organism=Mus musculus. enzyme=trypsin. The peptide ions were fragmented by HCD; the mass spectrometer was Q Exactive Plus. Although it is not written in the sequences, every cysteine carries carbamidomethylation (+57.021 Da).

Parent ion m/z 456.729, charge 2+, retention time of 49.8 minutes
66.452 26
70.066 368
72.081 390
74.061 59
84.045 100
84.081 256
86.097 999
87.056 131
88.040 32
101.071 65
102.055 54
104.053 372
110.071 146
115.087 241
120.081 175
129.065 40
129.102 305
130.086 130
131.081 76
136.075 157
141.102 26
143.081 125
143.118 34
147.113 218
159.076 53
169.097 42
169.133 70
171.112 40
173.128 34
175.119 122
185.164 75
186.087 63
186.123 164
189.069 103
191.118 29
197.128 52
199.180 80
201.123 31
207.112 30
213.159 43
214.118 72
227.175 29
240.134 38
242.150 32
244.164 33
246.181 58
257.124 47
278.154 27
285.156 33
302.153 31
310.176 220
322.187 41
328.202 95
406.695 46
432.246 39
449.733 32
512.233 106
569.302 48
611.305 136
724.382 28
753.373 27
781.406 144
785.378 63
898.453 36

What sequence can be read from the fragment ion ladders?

Precursor m/z 456.729 at 2+ works out to 911.443 Da neutral mass.

The y series goes from the C-terminus, and its starting value is water plus a proton (19.018):
y1 147.113: +128.095 = K
y2 310.176: +163.063 = Y
y4 512.233: +202.057 = perhaps D + S (order unknown)
y5 611.305: +99.072 = V
y6 724.382: +113.077 = L/I
y7 781.406: +57.024 = G
Last y ion to whole peptide (MH+): 131.04 = M

b ions: N-terminus first, starting mass one proton (1.007):
b2 189.069: +188.062 = perhaps G + M, or S + T (order unknown)
b3 302.153: +113.084 = L/I

These singly charged ions give only part of the sequence: MGLV{202.057}YK. L is written for L/I.

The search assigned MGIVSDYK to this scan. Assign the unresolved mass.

SD accounts for the 202.057 gap (calc. 202.059).
Peptide mass: 911.442 Da (calculated).

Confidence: very high, 99%
Fragment annotation:
147.113	y1
310.176	y2
512.233	y4
611.305	y5
724.382	y6
781.406	y7
189.069	b2
302.153	b3
129.102	y1-H2O
130.086	y1-NH3
143.118	int(GI-CO)
171.112	int(GI)
185.164	int(IV-CO)
213.159	int(IV)
72.081	imm(V)
84.081	imm(K-NH3)
86.097	imm(L/I)
88.040	imm(D)
104.053	imm(M)
136.075	imm(Y)